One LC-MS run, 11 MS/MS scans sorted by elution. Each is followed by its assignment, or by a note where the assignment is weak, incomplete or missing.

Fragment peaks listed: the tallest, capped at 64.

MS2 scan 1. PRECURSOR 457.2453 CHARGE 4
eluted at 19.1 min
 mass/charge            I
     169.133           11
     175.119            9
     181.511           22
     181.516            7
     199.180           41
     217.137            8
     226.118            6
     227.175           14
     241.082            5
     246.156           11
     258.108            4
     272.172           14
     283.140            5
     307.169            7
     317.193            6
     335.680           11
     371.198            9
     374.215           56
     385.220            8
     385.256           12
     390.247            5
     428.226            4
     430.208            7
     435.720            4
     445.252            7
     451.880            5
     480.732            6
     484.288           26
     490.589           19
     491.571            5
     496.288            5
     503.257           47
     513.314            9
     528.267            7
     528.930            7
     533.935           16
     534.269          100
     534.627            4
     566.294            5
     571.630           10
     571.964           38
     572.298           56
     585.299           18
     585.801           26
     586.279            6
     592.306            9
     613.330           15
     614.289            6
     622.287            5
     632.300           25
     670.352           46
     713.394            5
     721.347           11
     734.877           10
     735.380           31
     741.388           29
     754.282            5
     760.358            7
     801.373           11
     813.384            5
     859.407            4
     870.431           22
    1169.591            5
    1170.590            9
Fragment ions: none made
Leading candidate: unassigned

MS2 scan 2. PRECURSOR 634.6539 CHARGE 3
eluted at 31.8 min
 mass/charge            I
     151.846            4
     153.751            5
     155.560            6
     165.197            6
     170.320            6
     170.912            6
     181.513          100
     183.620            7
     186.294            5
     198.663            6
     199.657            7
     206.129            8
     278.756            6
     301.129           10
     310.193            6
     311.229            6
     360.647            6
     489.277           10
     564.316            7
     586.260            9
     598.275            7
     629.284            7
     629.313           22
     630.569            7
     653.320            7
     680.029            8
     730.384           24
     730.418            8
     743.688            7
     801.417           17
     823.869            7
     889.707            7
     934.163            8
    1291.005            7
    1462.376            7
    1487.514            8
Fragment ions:
301.129 → b2
489.277 → y4
730.418 → y6
801.417 → y14(2+)
Leading candidate: HYGQESLQQTLQDKAR, probability 60%

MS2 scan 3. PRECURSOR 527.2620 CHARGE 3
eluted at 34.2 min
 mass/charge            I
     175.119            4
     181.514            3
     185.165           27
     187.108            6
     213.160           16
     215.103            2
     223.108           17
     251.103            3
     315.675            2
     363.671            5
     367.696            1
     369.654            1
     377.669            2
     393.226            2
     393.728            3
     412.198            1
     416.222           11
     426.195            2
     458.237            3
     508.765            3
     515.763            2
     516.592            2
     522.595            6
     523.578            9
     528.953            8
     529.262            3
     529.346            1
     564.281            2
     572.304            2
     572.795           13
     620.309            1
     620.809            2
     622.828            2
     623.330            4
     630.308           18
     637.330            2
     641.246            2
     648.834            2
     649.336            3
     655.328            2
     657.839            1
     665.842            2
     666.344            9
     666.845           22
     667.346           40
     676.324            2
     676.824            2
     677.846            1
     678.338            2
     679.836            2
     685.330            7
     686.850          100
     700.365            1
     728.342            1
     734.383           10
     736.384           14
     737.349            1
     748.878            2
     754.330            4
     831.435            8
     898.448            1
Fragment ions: none made
Leading candidate: no peptide assigned

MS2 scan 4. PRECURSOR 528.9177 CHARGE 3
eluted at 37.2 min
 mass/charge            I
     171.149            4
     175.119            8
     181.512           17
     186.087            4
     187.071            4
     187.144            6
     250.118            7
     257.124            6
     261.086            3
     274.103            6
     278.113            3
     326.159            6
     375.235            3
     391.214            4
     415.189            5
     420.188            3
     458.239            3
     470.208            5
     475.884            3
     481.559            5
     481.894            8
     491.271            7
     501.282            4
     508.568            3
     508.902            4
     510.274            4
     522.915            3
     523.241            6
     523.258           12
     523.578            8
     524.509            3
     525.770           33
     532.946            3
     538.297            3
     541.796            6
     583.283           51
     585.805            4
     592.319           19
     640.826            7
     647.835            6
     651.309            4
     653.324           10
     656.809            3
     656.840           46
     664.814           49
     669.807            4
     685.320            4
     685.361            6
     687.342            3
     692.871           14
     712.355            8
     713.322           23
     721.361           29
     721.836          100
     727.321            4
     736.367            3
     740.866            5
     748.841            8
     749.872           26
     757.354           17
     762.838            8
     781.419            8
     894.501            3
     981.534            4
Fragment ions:
175.119 → y1
186.087 → internal-AN
250.118 → internal-NY-CO
257.124 → b3
278.113 → internal-NY
420.188 → b4
481.559 → y11(3+)
481.894 → y11(3+) 13C
522.915 → prec-H2O(3+)
523.241 → prec-NH3(3+)
523.578 → prec-NH3(3+) 13C
525.770 → y8(2+)
583.283 → y9(2+)
664.814 → y10(2+)
685.361 → y5-NH3
713.322 → y11-NH3(2+)
721.836 → y11(2+)
748.841 → y12-NH3(2+)
757.354 → y12(2+)
Leading candidate: AANYDSNFLERER, probability 98%
Monoisotopic mass: 1583.7328 Da; Share of listed intensity explained: 51%; Cleavages seen: 6 of 12; Protein match: AAA+ ATPase domain-containing protein (CHLRE_13g603225v5, A0A2K3D1A4); Protein's organism: Chlamydomonas reinhardtii

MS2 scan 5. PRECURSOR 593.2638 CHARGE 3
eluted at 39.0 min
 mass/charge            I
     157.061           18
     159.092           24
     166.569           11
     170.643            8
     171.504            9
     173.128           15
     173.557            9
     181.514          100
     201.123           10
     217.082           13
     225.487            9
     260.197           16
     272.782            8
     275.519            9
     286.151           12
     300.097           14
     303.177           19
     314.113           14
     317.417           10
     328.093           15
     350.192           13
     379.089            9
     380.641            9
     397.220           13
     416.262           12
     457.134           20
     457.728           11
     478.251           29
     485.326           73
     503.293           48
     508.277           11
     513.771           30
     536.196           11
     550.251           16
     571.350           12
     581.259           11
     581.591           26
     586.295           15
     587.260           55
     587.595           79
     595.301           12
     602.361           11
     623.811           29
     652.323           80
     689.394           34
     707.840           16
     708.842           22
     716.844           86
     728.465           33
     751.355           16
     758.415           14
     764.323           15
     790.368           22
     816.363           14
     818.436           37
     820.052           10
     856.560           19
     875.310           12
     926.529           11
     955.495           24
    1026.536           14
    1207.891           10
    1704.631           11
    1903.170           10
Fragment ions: none made
Leading candidate: no reliable match

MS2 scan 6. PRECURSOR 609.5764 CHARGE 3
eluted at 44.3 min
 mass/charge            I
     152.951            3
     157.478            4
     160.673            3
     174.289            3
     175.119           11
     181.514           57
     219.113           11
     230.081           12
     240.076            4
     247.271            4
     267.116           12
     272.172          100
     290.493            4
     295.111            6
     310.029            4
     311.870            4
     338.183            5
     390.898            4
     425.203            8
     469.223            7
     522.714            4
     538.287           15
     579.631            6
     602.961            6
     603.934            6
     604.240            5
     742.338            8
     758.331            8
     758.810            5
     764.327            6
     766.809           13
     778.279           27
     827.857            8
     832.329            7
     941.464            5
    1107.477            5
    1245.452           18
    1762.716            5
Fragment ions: none made
Leading candidate: no confident match

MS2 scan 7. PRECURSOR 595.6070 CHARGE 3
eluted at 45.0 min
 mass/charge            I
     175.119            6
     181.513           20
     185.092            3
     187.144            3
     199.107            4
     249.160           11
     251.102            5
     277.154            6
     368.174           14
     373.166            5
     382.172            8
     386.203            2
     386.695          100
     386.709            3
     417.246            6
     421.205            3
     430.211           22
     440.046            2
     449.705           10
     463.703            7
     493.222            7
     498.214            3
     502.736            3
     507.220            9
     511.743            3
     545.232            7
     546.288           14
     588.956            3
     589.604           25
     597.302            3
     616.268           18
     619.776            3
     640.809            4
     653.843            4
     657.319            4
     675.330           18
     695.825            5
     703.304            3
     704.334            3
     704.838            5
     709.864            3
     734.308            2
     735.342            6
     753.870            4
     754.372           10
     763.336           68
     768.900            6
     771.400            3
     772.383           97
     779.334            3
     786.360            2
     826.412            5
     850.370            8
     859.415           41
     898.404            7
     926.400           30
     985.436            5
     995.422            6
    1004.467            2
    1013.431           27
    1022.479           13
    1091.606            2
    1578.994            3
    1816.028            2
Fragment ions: none made
Leading candidate: unidentified

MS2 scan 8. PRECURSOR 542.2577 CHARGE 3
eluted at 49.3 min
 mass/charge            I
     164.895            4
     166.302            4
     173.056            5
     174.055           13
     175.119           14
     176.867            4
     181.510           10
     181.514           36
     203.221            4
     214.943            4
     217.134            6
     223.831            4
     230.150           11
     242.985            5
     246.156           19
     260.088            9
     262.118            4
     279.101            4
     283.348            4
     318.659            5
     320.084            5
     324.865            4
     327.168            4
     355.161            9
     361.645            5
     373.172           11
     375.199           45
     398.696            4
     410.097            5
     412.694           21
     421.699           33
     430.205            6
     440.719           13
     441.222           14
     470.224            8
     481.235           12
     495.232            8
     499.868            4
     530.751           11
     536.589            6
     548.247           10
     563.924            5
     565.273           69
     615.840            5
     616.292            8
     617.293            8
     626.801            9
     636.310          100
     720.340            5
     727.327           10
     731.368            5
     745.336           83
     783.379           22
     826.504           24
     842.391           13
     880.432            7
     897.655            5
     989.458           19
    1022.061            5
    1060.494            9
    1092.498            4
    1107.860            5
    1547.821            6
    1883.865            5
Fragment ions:
175.119 → y1
318.659 → y5(2+)
636.310 → y5
783.379 → y6
842.391 → b8
989.458 → b9
Leading candidate: QSLEPSAEFQEFGR, probability 45%

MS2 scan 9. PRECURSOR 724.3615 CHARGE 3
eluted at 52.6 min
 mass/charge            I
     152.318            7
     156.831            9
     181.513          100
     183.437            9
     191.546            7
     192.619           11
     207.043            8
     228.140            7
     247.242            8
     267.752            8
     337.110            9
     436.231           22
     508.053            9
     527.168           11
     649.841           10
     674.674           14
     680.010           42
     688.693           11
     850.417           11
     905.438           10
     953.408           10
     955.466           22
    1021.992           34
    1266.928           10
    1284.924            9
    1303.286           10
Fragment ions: none made
Leading candidate: unknown

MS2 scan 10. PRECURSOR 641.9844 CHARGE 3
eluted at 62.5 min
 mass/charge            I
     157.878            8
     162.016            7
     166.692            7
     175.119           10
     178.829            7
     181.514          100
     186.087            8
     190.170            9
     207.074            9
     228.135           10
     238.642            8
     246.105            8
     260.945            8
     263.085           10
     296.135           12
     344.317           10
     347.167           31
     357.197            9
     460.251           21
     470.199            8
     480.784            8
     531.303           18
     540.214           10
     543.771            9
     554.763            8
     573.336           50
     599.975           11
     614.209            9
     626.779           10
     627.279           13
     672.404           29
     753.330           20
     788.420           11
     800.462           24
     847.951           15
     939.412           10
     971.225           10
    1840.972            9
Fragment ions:
175.119 → y1
296.135 → b3
347.167 → y3
460.251 → y4
573.336 → y5
626.779 → b11(2+)
627.279 → b11(2+) 13C
672.404 → y6
753.330 → b7
800.462 → y7
939.412 → b8
Leading candidate: SAHWVGDWGQQVLLGDR, probability 99%
Monoisotopic mass: 1922.9387 Da; Share of listed intensity explained: 40%; Cleavages seen: 9 of 16; Protein match: Uncharacterized protein (CHLRE_06g291850v5, A0A2K3DQB9); Protein's organism: Chlamydomonas reinhardtii

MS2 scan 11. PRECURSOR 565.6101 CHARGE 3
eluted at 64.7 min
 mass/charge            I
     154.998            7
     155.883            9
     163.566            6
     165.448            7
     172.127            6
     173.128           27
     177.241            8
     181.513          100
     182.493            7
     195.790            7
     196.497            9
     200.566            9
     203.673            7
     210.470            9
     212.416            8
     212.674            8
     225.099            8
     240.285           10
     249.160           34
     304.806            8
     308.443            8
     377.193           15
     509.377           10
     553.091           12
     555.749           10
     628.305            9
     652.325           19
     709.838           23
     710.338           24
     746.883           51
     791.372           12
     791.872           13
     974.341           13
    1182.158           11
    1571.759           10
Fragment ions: none made
Leading candidate: unknown

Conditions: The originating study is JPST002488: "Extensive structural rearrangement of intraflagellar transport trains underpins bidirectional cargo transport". The sample was taken from Chlamydomonas reinhardtii. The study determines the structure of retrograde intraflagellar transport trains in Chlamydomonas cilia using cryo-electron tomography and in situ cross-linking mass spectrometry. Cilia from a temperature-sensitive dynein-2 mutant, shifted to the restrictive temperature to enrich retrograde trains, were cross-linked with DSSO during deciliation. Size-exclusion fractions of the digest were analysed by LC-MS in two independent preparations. Conditions of this sample: strain: CC-4422 (dhc1b-3, mt+); genotype: dhc1b-3 temperature-sensitive dynein-2 heavy chain mutant; material: cilia; treatment: 34 °C for 10 hours, in situ DSSO cross-linking; medium: Tris-acetate-phosphate (TAP); extract: DSSO cross-linked peptides, size exclusion chromatography fraction; fraction: SEC B12. Proteolytic enzyme: trypsin. MS instrument: Orbitrap Eclipse.